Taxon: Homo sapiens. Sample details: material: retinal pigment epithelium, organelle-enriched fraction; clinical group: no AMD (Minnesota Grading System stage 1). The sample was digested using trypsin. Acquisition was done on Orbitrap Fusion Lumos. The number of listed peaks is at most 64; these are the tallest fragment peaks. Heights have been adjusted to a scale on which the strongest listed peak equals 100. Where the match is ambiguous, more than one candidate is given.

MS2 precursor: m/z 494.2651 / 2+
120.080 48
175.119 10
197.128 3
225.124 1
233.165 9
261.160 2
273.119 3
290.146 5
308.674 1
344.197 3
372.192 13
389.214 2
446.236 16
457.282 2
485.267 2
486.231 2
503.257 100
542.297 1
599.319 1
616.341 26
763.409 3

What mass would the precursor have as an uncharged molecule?
Neutral mass = 2 × (m/z − 1.00728) = 986.516 Da.

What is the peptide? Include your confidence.
(pyro)-QLFLGGVDR
How sure: very high
Lower-ranked matches: none

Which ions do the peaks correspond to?
503.257 [y5], 120.080 [immonium F], 616.341 [y6], 446.236 [y4], 372.192 [b3], 175.119 [y1], 233.165 [int LF-CO], 290.146 [y2], 344.197 [a3], 763.409 [y7], 197.128 [a2], 273.119 [y2-NH3], 389.214 [y3], 261.160 [int LF], 486.231 [y5-NH3], 225.124 [b2], 308.674 [y6++], 542.297 [b5], 599.319 [b6]